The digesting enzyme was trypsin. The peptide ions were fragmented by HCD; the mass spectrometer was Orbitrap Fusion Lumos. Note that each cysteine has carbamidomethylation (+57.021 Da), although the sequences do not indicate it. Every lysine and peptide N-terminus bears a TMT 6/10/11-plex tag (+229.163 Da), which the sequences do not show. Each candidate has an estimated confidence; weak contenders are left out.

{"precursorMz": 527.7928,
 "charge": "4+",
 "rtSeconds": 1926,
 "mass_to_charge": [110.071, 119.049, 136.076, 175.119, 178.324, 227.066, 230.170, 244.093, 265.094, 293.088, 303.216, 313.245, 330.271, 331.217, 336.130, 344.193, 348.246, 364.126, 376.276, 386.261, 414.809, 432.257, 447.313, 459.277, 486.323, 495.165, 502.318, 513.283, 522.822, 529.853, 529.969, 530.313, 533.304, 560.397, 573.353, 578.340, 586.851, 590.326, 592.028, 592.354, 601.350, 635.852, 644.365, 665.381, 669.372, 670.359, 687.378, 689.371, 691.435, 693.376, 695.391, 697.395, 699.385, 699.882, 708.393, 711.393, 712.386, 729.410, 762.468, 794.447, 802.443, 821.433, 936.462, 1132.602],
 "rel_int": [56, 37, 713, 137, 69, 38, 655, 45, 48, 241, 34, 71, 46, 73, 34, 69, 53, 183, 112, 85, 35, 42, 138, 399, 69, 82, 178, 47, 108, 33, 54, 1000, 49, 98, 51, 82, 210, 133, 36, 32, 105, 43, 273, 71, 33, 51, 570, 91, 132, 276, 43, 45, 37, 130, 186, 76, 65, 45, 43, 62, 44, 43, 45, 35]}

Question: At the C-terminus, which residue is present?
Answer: Arginine, written R.

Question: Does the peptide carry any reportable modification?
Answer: Negative.

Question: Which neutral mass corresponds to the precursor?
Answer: 2107.142 Da [(m/z − 1.00728) × 4].

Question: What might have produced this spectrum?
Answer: TQAYQDQKPGTSGLR (prob. 0.99)

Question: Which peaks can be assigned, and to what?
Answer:
  530.313 b3
  136.076 Imm-Y
  230.170 tag ion
  687.378 y7
  459.277 b2
  693.376 b4
  644.365 y10++
  586.851 y9++
  708.393 y11++
  502.318 a3
  175.119 y1
  590.326 y6
  699.882 y11-NH3++
  522.822 y8++
  601.350 int(DQK)
  578.340 y9-NH3++
  711.393 b8++
  331.217 b1
  665.381 a4
  344.193 y7++
  486.323 int(QK)
  533.304 y5
  513.283 b3-NH3
  729.410 int(QDQK)
  936.462 b6
  244.093 int(QD)
  635.852 y10-NH3++
  821.433 b5
  432.257 y4
  699.385 y11-H2O++
  669.372 y7-H2O

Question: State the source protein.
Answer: Phosphoglucomutase-1 (PGM1, P36871), residues 9 to 23.

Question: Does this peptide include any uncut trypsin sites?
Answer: Missed sites: 0.

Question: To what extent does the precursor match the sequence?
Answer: The calculated m/z equals 527.7930; accordingly, the error equals -0.3 ppm.